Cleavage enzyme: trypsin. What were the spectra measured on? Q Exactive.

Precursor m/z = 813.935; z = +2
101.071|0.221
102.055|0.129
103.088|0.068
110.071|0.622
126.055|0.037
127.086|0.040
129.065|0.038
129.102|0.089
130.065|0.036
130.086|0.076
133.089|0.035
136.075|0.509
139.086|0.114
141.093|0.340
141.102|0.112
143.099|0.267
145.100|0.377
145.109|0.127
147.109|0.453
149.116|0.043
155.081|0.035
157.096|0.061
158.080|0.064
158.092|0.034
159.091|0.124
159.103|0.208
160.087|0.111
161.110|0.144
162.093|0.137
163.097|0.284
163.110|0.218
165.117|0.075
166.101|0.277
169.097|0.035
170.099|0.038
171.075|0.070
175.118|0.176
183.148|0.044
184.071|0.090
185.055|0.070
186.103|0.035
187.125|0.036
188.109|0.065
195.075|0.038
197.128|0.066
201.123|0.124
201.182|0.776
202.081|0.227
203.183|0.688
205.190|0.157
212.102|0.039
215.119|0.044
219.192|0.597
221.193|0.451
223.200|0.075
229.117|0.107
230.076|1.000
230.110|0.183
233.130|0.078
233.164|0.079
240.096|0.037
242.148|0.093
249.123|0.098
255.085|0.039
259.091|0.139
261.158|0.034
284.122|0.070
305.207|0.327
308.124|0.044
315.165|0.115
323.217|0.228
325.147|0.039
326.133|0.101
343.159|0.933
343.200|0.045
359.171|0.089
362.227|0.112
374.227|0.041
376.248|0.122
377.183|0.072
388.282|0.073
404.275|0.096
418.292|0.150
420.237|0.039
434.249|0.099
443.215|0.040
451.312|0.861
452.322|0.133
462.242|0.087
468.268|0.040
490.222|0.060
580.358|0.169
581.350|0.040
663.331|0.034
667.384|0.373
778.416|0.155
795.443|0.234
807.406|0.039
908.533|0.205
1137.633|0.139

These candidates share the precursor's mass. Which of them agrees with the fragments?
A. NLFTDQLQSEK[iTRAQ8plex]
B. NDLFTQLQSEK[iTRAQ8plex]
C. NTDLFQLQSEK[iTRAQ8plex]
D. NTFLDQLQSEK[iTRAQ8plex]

Which one? B, NDLFTQLQSEK[iTRAQ8plex]. Tally of matched b and y ions: 5 for A, 9 for B, 5 for C and 5 for D.

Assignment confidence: near certain
Peak labels:
| m/z | ion |
|---|---|
| 451.312 | y(1) |
| 580.358 | y(2) |
| 667.384 | y(3) |
| 795.443 | y(4) |
| 908.533 | y(5) |
| 1137.633 | y(7) |
| 230.076 | b(2) |
| 343.159 | b(3) |
| 490.222 | b(4) |
| 778.416 | y(4)-NH3 |
| 325.147 | b(3)-H2O |
| 326.133 | b(3)-NH3 |
| 202.081 | a(2) |
| 315.165 | a(3) |
| 101.071 | imm(Q) |
| 102.055 | imm(E) |